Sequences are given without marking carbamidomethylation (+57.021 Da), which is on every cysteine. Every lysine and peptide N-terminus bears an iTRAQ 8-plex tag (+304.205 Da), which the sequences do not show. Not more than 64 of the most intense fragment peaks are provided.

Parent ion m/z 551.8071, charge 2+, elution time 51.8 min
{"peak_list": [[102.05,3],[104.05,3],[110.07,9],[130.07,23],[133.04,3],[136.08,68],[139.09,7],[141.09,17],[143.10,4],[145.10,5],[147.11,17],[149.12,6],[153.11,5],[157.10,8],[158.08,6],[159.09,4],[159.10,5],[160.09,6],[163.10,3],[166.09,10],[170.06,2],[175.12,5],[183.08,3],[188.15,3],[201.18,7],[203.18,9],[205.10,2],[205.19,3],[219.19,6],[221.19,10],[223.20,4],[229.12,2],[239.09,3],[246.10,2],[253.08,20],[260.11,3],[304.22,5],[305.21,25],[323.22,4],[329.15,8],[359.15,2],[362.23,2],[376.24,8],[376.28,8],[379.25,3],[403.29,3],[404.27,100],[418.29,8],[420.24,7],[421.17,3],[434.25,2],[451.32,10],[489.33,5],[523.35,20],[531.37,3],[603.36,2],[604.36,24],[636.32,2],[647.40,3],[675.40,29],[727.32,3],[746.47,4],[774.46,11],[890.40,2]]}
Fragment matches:
166.09	y1
329.15	y2
489.33	b2
604.36	b3
675.40	b4
774.46	b5
647.40	a4
746.47	a5
136.08	imm(Y)
Suggested sequence: AIDAVYF (very high)
PTMs: only the fixed ones; Formula: C46[13C]7H79N10[15N]O14; Theoretical neutral mass: 1101.6013 Da; Cleavages seen: 5 of 6; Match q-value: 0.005; Source protein: DUF7064 domain-containing protein (C7M84_005148, A0A3R7QS53); Taxon: Penaeus vannamei; Measured neutral mass: 1101.600 Da

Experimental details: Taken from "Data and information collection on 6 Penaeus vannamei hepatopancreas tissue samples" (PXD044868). Material from Penaeus vannamei was analysed. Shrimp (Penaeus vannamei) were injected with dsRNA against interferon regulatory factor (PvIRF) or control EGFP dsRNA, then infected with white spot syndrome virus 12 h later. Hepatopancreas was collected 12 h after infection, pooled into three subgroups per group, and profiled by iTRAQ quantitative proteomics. Recorded for this sample: material: hepatopancreas; treatment: white spot syndrome virus infection; time: 12 h post infection. Protease: trypsin. The peptides were measured on Q Exactive HF.